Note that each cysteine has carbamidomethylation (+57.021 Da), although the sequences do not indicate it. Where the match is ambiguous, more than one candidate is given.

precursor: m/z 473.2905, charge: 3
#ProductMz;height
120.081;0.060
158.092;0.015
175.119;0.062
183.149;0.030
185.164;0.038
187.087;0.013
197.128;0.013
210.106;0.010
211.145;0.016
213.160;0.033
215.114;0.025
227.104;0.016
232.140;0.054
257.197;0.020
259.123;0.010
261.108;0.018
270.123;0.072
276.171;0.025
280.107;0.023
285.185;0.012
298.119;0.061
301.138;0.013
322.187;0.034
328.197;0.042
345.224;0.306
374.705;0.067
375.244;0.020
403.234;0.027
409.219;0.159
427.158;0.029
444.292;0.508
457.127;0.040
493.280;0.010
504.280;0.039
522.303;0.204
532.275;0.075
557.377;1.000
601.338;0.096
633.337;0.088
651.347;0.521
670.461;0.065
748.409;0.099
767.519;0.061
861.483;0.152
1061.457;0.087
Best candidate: FKVFEPILVIGR - 0.99
Modifications: none
Monoisotopic mass: 1416.8493 Da
Cleavages seen: 9 of 11
Precursor neutral mass: 1416.850 Da
Ions assigned: Imm-F = 120.081; y1-NH3 = 158.092; y1 = 175.119; int(PI-CO) = 183.149; int(LV-CO) = 185.164; int(PI) = 211.145; int(LV) = 213.160; y2-NH3 = 215.114; int(EP) = 227.104; y2 = 232.140; b2 = 276.171; y3-NH3 = 328.197; y3 = 345.224; b6^2 = 374.705; y4 = 444.292; int(KVFE) = 504.280; b4 = 522.303; y5 = 557.377; b5-H2O = 633.337; b5 = 651.347; y6 = 670.461; b6 = 748.409; y7 = 767.519; b7 = 861.483

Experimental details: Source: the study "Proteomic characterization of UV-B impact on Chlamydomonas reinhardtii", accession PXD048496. Source organism: Chlamydomonas reinhardtii. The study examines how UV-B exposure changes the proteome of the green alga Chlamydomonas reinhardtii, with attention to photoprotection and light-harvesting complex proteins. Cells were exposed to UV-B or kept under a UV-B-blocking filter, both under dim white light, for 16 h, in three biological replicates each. The sample: material: cells, membrane-enriched pellet; treatment: control (UV-B blocked); time: 16 h; medium: High Salt Medium. Digested with trypsin. Instrument | Q Exactive HF.